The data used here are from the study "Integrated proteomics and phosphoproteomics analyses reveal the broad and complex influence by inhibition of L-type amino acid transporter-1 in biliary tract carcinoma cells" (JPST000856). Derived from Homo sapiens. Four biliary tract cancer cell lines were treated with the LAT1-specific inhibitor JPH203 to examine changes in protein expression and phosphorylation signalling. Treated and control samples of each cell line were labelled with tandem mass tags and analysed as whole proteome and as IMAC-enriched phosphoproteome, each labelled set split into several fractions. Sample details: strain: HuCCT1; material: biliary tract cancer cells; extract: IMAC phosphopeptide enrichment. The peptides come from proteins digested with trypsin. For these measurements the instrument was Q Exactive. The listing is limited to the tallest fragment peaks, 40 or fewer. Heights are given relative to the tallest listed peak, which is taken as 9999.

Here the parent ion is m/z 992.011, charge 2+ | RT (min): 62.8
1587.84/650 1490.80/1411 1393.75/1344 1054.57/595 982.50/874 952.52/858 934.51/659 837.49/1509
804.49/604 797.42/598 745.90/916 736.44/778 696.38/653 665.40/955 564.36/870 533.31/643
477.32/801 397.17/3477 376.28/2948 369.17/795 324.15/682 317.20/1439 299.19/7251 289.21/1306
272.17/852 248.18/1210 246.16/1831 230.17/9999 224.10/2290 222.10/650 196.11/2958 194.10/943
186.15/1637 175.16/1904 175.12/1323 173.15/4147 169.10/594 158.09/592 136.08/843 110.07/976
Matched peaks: y1+ at 376.28, y2+ at 477.32, y3+ at 564.36, y4+ at 665.40, y5+ at 736.44, y6+ at 837.49, y7+ at 952.52, b1+ at 397.17, a1+ at 369.17, int(PPE) at 324.15, cleaved tag at 230.17
Sequence: [TMT6plex]-S[Phospho]PPPELTDTATSTK[TMT6plex] (95%)
Theoretical neutral mass: 1982.0015 Da
Intensity explained: 36%
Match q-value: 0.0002
From protein: Proliferation marker protein Ki-67 (MKI67, P46013)
Location: 2588-2601
Organism: Homo sapiens